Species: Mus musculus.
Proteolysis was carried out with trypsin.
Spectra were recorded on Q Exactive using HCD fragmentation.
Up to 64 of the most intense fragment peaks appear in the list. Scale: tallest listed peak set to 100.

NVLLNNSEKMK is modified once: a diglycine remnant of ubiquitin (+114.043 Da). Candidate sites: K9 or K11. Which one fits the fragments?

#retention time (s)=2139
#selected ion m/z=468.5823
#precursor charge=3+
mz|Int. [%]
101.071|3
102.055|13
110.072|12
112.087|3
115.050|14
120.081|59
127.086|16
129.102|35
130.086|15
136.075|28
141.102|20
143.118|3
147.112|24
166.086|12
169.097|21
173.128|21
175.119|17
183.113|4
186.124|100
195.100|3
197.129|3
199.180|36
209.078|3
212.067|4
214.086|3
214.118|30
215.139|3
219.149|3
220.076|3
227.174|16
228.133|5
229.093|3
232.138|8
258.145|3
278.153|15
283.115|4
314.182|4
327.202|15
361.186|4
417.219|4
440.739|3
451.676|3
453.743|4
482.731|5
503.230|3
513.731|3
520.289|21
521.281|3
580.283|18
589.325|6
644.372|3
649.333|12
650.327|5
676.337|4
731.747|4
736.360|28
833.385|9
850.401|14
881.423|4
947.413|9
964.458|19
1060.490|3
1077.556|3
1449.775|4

The modification resides on K9; written in full, NVLLNNSEK[GG]MK. The ion evidence from y1+ at 147.112 and y2+ at 278.153 matches a modified K9 and not a modification on K11.

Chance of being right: 0.99
Assignments: y1+ +K at 147.112, y2+ +M at 278.153, y3+ +K[GG] at 520.289, y4+ +E at 649.333, y5+ +S at 736.360, y6+ +N at 850.401, y7+ +N at 964.458, y7++ at 482.731, y8+ +L at 1077.556, b2+ +NV at 214.118, b3+ +L at 327.202, y1-H2O+ at 129.102, y1-NH3+ at 130.086, y6-NH3+ at 833.385, y7-NH3+ at 947.413, y8-NH3+ at 1060.490, a2+ at 186.124, int(LL-CO) at 199.180, int(LL) at 227.174, int(LN) at 228.133, int(NN) at 229.093, int(EK[GG]M) at 503.230, immonium E at 102.055